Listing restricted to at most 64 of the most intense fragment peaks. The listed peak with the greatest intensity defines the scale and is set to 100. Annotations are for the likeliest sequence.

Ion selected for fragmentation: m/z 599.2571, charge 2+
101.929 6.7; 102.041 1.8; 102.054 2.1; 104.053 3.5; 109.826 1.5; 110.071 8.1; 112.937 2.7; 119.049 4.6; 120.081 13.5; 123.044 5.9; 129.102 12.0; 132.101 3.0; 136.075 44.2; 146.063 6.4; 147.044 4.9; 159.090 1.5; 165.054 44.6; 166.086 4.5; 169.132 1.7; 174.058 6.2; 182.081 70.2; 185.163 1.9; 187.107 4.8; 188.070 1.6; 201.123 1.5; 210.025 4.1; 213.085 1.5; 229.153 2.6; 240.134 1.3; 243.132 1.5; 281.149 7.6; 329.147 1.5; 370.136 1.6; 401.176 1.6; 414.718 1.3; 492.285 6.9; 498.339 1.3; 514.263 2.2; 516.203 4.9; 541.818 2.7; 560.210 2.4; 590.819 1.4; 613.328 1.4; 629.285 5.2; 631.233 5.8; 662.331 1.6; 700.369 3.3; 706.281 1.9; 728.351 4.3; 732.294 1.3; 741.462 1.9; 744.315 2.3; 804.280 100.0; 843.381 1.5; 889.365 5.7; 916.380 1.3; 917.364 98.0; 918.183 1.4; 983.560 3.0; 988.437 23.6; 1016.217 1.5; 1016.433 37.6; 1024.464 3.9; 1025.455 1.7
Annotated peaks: y1 at 182.081; y2 at 281.149; y8 at 1024.464; b1 at 174.058; b4 at 560.210; b6 at 804.280; b7 at 917.364; b8 at 1016.433; a1 at 146.063; a7 at 889.365; a8 at 988.437; int DRE at 401.176; int REDL at 514.263; int DDRE at 516.203; immonium E at 102.054; immonium M at 104.053; immonium Y at 136.075
Assignment: (ac)-MDDREDLVY
Confidence: 99%
Not ruled out: none
Modifications: acetylation on the N-terminus; Formula: C50H76N12O20S; Monoisotopic mass: 1196.5020 Da; Share of listed intensity explained: 68%; Bonds covered: 5 of 8; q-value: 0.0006; Measured neutral mass: 1196.500 Da

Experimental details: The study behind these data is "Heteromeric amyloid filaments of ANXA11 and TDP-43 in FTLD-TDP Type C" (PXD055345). Sample organism: Homo sapiens. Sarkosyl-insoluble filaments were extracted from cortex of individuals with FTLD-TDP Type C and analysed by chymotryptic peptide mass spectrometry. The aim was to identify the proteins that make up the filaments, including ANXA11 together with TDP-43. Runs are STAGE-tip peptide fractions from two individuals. The sample: material: prefrontal cortex, sarkosyl-insoluble filament extract; clinical group: FTLD-TDP type C; extract: sarkosyl-insoluble, chymotrypsin digest; fraction: 1. The protein sample was treated with chymotrypsin for digestion. MS2 spectra: HCD, acquired on Q Exactive Plus.